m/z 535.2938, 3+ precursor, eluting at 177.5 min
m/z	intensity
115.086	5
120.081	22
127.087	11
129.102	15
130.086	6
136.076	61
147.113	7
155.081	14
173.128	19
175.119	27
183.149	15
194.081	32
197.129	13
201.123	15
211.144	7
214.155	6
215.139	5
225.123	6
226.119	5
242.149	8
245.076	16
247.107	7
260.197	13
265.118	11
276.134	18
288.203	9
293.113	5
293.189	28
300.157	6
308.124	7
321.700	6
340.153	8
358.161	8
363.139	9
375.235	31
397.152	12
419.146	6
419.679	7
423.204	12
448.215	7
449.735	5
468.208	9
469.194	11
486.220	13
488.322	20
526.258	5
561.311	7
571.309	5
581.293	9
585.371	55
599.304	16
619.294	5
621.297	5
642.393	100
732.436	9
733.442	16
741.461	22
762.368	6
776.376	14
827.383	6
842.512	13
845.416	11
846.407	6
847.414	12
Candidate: QLDEIYTVGPISIR
Confidence: 0.99
Lower-ranked matches: n/a
Mods: none; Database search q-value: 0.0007; Residues whose order the peaks leave open: Q1-L2, D3-E4
Peak labels:
127.09 → internal GP-CO
136.08 → imm(Y)
155.08 → internal GP
173.13 → internal TV-CO
175.12 → y1
183.15 → internal PI-CO
201.12 → internal TV
211.14 → internal PI
214.16 → a2
225.12 → b2-NH3
242.15 → b2
245.08 → internal DE
247.11 → internal YT-H2O
265.12 → internal YT
288.20 → y2
293.19 → y5 2+
321.70 → y6 2+
340.15 → b3-NH3
358.16 → internal LDE
375.24 → y3
468.21 → b4-H2O
469.19 → b4-NH3
486.22 → b4
488.32 → y4
571.31 → a5
581.29 → b5-H2O
585.37 → y5
599.30 → b5
642.39 → y6
741.46 → y7
762.37 → b6
842.51 → y8

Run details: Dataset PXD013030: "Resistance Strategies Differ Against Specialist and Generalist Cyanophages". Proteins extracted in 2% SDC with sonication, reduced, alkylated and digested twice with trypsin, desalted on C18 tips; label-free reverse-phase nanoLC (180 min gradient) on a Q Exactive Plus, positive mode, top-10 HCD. Recorded for this sample: organism: Synechococcus; treatment: cyanophage infection. Proteins were digested with trypsin. Fragmented using HCD.